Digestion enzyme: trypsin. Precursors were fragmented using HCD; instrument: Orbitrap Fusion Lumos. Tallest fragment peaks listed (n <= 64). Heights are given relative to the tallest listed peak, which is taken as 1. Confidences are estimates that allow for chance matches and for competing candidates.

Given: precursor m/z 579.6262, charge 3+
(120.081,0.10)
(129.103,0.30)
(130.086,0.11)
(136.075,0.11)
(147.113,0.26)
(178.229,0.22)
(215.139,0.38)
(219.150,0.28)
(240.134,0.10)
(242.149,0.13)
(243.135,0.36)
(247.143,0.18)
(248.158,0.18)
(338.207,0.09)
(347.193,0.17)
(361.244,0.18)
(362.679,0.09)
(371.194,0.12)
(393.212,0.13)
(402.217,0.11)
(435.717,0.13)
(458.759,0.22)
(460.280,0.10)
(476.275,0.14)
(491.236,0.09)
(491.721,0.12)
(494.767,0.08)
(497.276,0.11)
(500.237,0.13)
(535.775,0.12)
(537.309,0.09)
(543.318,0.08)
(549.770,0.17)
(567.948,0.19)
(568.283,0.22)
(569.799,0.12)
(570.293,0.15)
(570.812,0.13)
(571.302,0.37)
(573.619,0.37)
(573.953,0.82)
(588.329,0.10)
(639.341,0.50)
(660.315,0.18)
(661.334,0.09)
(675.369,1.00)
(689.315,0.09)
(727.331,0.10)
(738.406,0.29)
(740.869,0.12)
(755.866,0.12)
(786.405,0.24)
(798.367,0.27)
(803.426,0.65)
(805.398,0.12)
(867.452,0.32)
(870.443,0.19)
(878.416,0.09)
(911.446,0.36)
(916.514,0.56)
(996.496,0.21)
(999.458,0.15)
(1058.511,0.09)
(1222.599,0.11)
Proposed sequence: KEKEPEEEVYDLTK (prob. 99%)
Precursor mass error: +3.0 ppm
Explained intensity: 38%
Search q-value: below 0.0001
Observed mass: 1735.857 Da
Residues the ladder does not order: K1-E4, P5-E6
Peak annotations: 573.953 [p-17^3]; 639.341 [y5]; 573.619 [p-18^3]; 867.452 [y7]; 129.103 [y1-18]; 738.406 [y6]; 147.113 [y1]; 996.496 [y8]; 248.158 [y2]; 361.244 [y3]; 549.770 [b9^2]; 999.458 [b8]; 476.275 [y4]; 435.717 [b7^2]; 500.237 [b8^2]; 371.194 [b6^2]; 491.721 [b8-17^2]; 130.086 [y1-17]; 136.075 [imm(Y)]; 1222.599 [y10]; 497.276 [b4-18]; 240.134 [b2-18]; 491.236 [b8-18^2]; 362.679 [b6-17^2]